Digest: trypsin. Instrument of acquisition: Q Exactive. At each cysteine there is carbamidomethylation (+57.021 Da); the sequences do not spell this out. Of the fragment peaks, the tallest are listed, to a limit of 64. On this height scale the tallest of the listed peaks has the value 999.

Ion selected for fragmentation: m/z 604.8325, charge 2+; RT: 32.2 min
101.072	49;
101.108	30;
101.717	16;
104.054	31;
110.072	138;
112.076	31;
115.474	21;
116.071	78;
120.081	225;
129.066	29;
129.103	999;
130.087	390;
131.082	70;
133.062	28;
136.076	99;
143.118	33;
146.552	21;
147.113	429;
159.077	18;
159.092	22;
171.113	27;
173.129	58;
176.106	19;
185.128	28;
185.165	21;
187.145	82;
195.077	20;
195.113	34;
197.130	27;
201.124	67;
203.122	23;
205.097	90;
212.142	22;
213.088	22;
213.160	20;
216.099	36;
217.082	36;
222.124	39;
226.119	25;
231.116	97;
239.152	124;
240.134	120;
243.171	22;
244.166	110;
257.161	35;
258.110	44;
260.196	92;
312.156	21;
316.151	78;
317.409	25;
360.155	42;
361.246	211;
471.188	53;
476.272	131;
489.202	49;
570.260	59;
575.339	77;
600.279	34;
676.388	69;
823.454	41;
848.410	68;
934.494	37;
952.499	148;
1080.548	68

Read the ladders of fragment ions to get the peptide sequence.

The precursor m/z of 604.8325 at charge 2+ translates to a neutral mass of 1207.650 Da.

y series, C-terminal residue first, counted from water plus a proton (19.018):
y1 147.113: +128.095 = K
y2 260.196: +113.083 = L/I
y3 361.246: +101.050 = T
y4 476.272: +115.026 = D
y5 575.339: +99.067 = V
y6 676.388: +101.049 = T
y7 823.454: +147.066 = F
y8 952.499: +129.045 = E
y9 1080.548: +128.049 = Q
Whole peptide (MH+) minus the last y ion: 128.11 = K

b series read N-terminus first; origin at a proton (1.007):
b2 257.161: +256.154 = a gap, perhaps K + Q
b(n) 848.410: +591.249 = an unresolved gap
Remaining mass between the last b ion and MH+ - H2O: 342.24 = an unresolved gap

Peptide: KQEFTVDTIK | calculated mass: 1207.645 Da. These steps cannot tell L from I.

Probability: 99%
Ions assigned: 147.113 is y1 | 260.196 is y2 | 361.246 is y3 | 476.272 is y4 | 575.339 is y5 | 676.388 is y6 | 823.454 is y7 | 952.499 is y8 | 1080.548 is y9 | 257.161 is b2 | 848.410 is b7 | 129.103 is y1-H2O | 130.087 is y1-NH3 | 243.171 is y2-NH3 | 934.494 is y8-H2O | 239.152 is b2-H2O | 240.134 is b2-NH3 | 101.108 is a1 | 173.129 is int(TV-CO) | 201.124 is int(TV) | 217.082 is int(DT) | 258.110 is int(QE) | 316.151 is int(TVD) | 101.072 is imm. Q | 120.081 is imm. F